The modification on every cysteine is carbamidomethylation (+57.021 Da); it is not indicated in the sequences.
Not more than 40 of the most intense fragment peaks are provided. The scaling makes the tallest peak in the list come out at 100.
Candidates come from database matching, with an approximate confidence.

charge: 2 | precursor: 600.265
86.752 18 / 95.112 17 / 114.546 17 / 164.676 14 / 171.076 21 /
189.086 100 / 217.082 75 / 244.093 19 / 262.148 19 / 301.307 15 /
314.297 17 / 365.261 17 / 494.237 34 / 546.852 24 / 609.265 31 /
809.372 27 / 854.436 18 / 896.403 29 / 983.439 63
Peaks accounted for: a2 (189.09), b2 (217.08), y2 (262.15), y4 (494.24), y5 (609.27), y7 (809.37), y8 (896.40), y9 (983.44)
What it could be:
#1 SESSSLDTMSR (0.99)
Formula: C45H78N14O22S
Share of listed intensity explained: 66%
Bonds covered: 6 of 10
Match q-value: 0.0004
Neutral mass: 1198.515 Da
Residues the ladder does not order: S1-E2, S5-L6, T8-M9, S10-R11

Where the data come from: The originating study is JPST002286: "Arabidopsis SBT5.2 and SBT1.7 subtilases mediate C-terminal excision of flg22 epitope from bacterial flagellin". Recorded for this sample: organism: Arabidopsis thaliana; strain: Columbia; material: native 2D gel piece of submerged culture medium; genotype: wild type; medium: B5 liquid medium with 1% sucrose; extract: in-gel Lys-C/trypsin digest. The sample was digested using trypsin. The mass spectrometer used was Q Exactive, with HCD as the fragmentation method.